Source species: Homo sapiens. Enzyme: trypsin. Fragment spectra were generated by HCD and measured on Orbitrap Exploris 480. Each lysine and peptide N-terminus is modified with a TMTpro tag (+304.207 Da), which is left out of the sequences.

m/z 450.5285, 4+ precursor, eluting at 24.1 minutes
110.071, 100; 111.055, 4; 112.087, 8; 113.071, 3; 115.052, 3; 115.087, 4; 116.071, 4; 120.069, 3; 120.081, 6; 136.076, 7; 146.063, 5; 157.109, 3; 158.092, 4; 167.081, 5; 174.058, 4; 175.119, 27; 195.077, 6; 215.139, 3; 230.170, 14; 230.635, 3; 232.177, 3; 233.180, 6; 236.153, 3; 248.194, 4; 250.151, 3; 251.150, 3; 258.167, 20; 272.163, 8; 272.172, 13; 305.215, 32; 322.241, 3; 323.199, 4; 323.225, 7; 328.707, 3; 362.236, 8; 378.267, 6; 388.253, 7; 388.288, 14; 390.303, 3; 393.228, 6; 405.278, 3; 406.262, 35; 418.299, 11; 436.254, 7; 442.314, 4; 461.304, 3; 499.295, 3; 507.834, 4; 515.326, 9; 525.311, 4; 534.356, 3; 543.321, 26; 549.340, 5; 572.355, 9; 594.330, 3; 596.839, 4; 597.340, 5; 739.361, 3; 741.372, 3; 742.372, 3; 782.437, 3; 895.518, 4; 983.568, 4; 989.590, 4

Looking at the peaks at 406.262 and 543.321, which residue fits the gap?
The peaks are 137.059 apart, matching histidine (H) with residue mass 137.059.

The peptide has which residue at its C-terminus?
The residue is lysine (K).

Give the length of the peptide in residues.
Number of residues: 7.

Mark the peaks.
110.071,imm. H
251.150,int. HL
272.163,b2++
305.215,whole tag
328.707,b3++
378.267,a1
393.228,b4++
406.262,b1
442.314,y2++
507.834,y3++
515.326,a2
525.311,b2-H2O
543.321,b2
572.355,y4++

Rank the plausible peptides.
* THLEMKK (high, 99%)

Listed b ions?
b1, b2, b3 and b4.